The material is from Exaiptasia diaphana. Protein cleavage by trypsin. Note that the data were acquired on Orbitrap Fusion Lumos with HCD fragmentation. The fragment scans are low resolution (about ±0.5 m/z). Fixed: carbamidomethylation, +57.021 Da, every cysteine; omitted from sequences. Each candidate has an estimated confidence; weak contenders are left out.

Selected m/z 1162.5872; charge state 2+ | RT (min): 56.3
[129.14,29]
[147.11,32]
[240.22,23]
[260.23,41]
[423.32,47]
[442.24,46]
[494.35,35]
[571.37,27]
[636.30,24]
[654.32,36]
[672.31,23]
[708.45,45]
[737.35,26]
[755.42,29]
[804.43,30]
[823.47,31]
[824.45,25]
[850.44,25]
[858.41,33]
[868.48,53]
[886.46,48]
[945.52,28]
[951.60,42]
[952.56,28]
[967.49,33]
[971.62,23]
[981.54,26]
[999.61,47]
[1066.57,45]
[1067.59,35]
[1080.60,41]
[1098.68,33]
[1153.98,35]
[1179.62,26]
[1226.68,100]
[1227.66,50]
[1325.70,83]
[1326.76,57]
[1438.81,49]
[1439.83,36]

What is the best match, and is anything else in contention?
(pyro)-QKSDETTLLVCDKDTLAYLK
Probability: 99%
Alternative assignments: nothing close

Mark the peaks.
129.14	y1-H2O
147.11	y1
240.22	b2
260.23	y2
423.32	y3
442.24	b4
494.35	y4
571.37	b5
654.32	b6-H2O
672.31	b6
708.45	y6
755.42	b7-H2O
823.47	y7
850.44	b15-H2O++
858.41	a8
868.48	b8-H2O
886.46	b8
951.60	y8
952.56	y8 isotope
971.62	a9
981.54	b9-H2O
999.61	b9 or y17++
1066.57	y9
1067.59	y9 isotope
1080.60	b10-H2O
1098.68	b10
1153.98	p-H2O++
1226.68	y10
1227.66	y10 isotope
1325.70	y11
1326.76	y11 isotope
1438.81	y12
1439.83	y12 isotope

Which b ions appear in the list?
b2, b4, b5, b6, b8 and b10.

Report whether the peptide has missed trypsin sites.
It contains 2, located after K2 and K13.

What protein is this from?
PDZ domain-containing protein (A0A913X7D8), residues 99 to 118.